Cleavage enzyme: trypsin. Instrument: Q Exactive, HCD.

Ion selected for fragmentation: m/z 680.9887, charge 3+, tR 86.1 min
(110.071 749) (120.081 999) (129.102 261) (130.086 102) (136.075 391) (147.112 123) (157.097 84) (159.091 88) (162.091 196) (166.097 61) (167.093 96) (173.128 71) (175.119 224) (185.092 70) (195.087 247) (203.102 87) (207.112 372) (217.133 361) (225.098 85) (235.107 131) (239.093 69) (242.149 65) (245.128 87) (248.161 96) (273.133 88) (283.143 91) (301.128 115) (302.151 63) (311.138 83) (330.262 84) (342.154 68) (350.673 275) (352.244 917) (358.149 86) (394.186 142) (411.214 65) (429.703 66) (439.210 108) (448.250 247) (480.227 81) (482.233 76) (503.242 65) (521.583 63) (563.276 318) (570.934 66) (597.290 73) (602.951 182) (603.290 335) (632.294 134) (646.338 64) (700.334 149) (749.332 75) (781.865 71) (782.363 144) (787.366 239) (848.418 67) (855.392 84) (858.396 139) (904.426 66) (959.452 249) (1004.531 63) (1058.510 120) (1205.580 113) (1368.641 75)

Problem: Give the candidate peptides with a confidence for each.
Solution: FSPFGHYFVTASHDTTAR
Assignment confidence: 0.99

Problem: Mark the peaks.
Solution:
  120.081 Imm-F
  110.071 Imm-H
  136.075 Imm-Y
  207.112 a_2
  217.133 internal-PF-CO
  603.290 y_11(2+)
  563.276 y_5
  350.673 y_6(2+)
  959.452 y_9
  448.250 y_4
  195.087 internal-GH
  787.366 y_7
  175.119 y_1
  602.951 y_16(3+)
  700.334 y_6
  394.186 y_7(2+)
  858.396 y_8
  235.107 b_2
  1058.510 y_10
  301.128 internal-HY
  1205.580 y_11
  167.093 internal-GH-CO
  283.143 internal-YF-CO
  273.133 y_5-H2O(2+)
  245.128 internal-PF
  203.102 internal-TT
  358.149 internal-GHY
  225.098 internal-SH
  855.392 y_15(2+)
  157.097 internal-SP-CO
  311.138 internal-YF
  480.227 y_9(2+)
  749.332 internal-PFGHYF
  1368.641 y_12
  781.865 y_14(2+)
  185.092 internal-SP
  342.154 y_6-NH3(2+)
  429.703 y_8(2+)